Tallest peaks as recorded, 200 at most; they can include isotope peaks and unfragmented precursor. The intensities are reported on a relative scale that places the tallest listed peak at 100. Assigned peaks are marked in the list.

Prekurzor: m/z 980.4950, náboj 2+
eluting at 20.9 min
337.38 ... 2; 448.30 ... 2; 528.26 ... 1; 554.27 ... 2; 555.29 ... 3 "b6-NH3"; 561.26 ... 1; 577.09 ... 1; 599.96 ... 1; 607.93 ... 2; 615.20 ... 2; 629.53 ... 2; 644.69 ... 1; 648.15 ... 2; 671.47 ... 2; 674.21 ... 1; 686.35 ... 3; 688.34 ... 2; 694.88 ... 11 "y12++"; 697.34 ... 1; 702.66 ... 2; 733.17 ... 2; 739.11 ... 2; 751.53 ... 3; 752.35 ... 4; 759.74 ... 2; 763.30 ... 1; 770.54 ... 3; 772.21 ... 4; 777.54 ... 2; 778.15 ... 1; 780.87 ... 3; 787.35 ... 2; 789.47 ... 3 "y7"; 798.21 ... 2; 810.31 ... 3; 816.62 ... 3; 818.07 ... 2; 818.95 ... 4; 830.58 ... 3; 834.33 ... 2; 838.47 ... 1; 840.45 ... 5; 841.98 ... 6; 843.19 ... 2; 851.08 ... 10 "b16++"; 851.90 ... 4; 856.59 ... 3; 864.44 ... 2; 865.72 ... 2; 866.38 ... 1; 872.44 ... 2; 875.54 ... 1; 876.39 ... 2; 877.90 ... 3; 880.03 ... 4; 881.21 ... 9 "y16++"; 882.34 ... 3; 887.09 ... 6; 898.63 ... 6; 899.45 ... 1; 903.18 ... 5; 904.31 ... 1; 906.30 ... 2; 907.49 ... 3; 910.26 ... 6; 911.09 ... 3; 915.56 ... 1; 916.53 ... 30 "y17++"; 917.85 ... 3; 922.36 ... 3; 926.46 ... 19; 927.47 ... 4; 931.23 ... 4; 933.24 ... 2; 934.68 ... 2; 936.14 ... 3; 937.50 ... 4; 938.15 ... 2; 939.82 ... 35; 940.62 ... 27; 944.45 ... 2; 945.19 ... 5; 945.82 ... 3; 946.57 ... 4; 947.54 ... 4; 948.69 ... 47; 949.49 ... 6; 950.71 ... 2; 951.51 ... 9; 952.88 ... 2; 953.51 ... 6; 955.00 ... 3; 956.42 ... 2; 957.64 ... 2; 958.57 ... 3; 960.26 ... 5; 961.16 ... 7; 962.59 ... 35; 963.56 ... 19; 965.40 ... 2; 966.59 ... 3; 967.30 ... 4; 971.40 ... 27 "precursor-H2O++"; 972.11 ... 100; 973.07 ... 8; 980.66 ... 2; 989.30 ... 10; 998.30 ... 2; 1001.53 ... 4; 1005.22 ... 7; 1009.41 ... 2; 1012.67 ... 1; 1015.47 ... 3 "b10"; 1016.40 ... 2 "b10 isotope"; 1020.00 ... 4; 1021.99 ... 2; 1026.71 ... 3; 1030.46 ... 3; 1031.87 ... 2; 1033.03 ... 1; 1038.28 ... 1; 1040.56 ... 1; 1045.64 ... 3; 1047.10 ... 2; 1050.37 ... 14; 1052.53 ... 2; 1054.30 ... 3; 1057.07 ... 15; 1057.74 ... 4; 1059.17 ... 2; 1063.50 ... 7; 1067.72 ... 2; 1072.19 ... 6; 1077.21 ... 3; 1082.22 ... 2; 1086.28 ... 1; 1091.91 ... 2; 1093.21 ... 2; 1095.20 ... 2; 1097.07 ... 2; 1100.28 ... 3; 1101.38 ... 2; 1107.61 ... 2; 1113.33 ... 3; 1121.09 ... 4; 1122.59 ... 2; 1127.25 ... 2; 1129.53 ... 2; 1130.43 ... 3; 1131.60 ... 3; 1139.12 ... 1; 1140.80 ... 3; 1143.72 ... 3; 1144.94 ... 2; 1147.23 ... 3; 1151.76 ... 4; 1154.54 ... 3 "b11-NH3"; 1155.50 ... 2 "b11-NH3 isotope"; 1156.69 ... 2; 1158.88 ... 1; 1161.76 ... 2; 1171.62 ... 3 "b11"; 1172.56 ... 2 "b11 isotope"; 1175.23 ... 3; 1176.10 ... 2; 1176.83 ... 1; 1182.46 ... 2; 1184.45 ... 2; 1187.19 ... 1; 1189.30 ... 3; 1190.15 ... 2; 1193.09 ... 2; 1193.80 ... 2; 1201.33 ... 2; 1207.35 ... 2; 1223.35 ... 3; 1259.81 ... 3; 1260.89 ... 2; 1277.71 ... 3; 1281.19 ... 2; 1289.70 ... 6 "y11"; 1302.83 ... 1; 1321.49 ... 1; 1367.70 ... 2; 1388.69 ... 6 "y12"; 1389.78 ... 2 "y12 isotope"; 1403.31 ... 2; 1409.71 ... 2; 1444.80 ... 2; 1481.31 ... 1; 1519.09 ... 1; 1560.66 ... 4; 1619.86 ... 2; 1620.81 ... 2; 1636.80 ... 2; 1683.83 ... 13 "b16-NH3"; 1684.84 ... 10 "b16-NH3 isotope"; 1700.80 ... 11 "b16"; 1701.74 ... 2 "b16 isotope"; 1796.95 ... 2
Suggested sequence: QATVGDVNTERPGM[+15.9949]LDLK (near certain)
Mods: oxidation on M14 | Calculated mass: 1958.9731 Da | Error: +1.2 ppm | Explained intensity: 17% | Bond coverage: 7 of 17 | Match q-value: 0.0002 | Protein's organism: Equus caballus

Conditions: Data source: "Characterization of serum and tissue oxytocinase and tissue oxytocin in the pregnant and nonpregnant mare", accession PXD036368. The sample derives from Equus caballus. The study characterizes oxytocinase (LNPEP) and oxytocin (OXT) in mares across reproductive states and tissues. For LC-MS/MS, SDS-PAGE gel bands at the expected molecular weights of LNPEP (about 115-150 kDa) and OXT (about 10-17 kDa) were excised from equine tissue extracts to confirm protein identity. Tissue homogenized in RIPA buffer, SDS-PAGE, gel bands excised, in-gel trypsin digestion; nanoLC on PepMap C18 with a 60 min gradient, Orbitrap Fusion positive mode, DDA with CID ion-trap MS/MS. enzyme=trypsin. MS instrument: Orbitrap Fusion. Fragment m/z values are accurate only to about 0.5.